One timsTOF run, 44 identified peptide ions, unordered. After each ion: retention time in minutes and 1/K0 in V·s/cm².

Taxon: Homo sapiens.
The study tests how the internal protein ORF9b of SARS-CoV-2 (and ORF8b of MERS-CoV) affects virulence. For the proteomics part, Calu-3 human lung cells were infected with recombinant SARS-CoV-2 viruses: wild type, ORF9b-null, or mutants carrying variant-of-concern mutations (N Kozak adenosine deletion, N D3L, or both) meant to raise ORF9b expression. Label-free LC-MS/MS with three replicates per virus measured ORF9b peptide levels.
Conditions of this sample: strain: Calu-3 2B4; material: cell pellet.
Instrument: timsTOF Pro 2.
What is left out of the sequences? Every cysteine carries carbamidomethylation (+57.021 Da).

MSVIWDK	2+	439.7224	30.4	0.775
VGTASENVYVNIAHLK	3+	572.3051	34.5	0.856
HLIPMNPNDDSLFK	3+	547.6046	39.2	0.859
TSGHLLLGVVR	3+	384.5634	28.7	0.722
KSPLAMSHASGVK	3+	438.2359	12.1	0.774
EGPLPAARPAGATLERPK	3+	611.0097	22.6	0.891
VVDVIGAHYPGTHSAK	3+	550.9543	21.6	0.844
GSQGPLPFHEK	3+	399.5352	19.5	0.687
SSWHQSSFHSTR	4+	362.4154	10.2	0.720
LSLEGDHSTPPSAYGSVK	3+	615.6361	26.9	0.853
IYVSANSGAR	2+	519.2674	14.7	0.827
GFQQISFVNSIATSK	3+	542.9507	41.9	0.836
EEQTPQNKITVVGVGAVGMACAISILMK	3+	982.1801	54.3	1.064
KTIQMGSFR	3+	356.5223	18.1	0.714
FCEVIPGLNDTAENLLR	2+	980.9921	49.0	1.140
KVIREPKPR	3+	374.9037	3.8	0.726
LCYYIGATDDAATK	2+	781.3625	32.1	1.014
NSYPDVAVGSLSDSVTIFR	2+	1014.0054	47.7	1.175
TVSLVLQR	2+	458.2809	27.6	0.809
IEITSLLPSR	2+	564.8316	42.5	0.891
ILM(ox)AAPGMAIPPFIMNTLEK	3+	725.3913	53.9	0.898
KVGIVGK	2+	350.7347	4.9	0.717
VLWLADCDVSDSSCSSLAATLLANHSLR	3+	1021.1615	50.5	1.220
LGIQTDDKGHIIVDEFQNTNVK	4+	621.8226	37.3	0.898
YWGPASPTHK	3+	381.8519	16.3	0.707
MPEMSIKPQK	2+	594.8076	20.4	0.903
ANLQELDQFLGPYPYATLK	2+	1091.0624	51.1	1.223
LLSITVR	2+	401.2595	30.8	0.786
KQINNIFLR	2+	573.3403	25.5	0.903
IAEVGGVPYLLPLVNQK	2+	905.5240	50.1	1.114
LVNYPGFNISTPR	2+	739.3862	39.5	1.032
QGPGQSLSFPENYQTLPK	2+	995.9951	39.2	1.158
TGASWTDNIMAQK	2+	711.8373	33.2	0.974
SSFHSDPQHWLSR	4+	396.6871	25.4	0.747
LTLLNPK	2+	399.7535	26.8	0.754
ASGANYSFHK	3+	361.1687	10.9	0.707
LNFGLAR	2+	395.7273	30.1	0.774
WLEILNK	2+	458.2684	38.9	0.795
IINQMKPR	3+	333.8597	11.5	0.689
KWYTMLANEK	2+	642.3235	27.6	0.947
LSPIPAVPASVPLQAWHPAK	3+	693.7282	44.7	1.025
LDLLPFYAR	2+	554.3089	46.9	0.882
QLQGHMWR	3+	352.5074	15.7	0.701
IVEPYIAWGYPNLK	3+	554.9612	46.8	0.880